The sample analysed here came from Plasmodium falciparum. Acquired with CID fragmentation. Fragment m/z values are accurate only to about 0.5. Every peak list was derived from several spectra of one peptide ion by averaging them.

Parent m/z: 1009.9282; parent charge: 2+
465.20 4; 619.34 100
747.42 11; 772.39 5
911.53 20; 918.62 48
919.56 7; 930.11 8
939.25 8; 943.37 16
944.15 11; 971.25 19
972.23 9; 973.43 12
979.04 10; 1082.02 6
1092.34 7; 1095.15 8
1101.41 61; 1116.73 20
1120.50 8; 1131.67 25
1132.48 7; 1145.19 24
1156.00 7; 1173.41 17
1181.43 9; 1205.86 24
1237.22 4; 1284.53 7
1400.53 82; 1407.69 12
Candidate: [Acetyl]-TS[Phospho]ATEFENVGNQPPYSR
Confidence: uncertain, 60%
Runners-up: [Acetyl]-T[Phospho]SATEFENVGNQPPYSR, outside chance, 15%; [Acetyl]-TSAT[Phospho]EFENVGNQPPYSR, outside chance, 10%
The peaks do not settle the modification site.
Identified fragments (first sequence): 619.34 (y5) | 1400.53 (b12) | 1101.41 (b9) | 918.62 (y8) | 1131.67 (y10) | 1407.69 (y12) | 747.42 (y6) | 1132.48 (y10 iso1) | 919.56 (y8 iso1) | 465.20 (b4-H2O)